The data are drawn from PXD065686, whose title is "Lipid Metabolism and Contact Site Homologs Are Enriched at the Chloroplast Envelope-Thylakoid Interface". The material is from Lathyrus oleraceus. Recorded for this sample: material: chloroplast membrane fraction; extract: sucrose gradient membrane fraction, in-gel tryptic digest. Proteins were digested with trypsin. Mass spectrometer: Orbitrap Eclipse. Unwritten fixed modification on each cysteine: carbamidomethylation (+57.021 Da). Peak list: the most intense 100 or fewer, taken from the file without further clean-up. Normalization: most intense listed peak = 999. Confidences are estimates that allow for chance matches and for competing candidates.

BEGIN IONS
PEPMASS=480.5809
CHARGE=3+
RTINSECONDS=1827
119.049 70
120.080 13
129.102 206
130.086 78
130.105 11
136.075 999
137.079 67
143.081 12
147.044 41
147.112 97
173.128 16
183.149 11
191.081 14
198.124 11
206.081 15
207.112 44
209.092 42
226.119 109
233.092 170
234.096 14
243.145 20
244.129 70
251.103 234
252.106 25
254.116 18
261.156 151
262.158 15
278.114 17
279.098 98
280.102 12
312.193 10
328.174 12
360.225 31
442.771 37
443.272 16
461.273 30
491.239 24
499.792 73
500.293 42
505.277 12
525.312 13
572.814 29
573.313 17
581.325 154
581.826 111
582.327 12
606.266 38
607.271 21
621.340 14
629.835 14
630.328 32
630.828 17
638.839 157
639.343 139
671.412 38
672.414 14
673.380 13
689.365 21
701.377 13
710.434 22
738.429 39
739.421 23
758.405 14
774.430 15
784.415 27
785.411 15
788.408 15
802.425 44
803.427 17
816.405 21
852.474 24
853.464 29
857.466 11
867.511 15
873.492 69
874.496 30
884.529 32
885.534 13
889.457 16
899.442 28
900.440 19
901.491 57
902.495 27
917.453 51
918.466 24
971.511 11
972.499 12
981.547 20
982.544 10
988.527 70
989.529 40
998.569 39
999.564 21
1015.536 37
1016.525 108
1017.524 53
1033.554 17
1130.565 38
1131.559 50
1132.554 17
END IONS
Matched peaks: y1 +K (147.112), y2 +N (261.156), y3 +V (360.225), y4 +T (461.273), y6 +PL (671.412), y8 +GR (884.529), y8++ (442.771), y9 +N (998.569), y9++ (499.792), y10++ +Y (581.325), y11++ +D (638.839), b2 +YD (279.098), y1-H2O (129.102), y1-NH3 (130.086), y2-H2O (243.145), y2-NH3 (244.129), y8-NH3 (867.511), y9-NH3 (981.547), y10-NH3++ (572.814), y11-H2O++ (629.835), y11-NH3++ (630.328), a2 (251.103), int. YN (278.114), int. PLT (312.193), int. NGR (328.174), int. YNGR (491.239), immonium Y (136.075), y1-H2O M+1 (130.105), immonium Y M+1 (137.079), a2 M+1 (252.106), y2 M+1 (262.158), b2 M+1 (280.102), y8++ M+1 (443.272), y9++ M+1 (500.293), y10-NH3++ M+1 (573.313), y10++ M+1 (581.826), y10++ M+2 (582.327), y11-NH3++ M+1 (630.828), y11++ M+1 (639.343), y6 M+1 (672.414), y8 M+1 (885.534), y9-NH3 M+1 (982.544), y9 M+1 (999.564)
Plausible peptides:
#1 YDYNGRPLTVNK	99%
PTMs: none | Theoretical neutral mass: 1438.7205 Da | Precursor mass error: +0.3 ppm | Share of listed intensity explained: 64% | Cleavages seen: 9 of 11 | Neutral mass: 1438.721 Da